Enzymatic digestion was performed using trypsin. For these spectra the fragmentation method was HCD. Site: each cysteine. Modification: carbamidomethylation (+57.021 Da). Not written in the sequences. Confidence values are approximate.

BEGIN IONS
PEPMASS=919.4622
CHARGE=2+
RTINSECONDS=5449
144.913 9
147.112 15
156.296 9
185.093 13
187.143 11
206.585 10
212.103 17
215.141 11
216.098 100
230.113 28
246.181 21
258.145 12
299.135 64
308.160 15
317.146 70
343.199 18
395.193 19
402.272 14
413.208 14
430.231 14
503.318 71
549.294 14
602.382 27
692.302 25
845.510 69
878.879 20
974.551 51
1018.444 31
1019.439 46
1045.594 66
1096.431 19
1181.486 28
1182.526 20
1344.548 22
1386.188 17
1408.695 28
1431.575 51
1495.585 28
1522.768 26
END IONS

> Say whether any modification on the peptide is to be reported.
Yes, specifically oxidation on M7.

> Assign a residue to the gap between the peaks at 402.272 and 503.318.
The residue mass of threonine (T) is 101.048, which matches the gap of 101.046.

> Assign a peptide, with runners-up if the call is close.
SQTLDTM[Oxidation]AEGSVVTGVVK
Posterior probability: 99%

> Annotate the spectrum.
147.112 = y1, 187.143 = internal TL-CO, 212.103 = internal QT-H2O, 215.141 = internal TL, 216.098 = b2, 230.113 = internal QT, 246.181 = y2, 258.145 = internal VTG, 299.135 = b3-H2O, 317.146 = b3, 343.199 = internal QTL, 402.272 = y4, 413.208 = b4-NH3, 430.231 = b4, 503.318 = y5, 602.382 = y6, 845.510 = y9, 974.551 = y10, 1045.594 = y11, 1408.695 = y14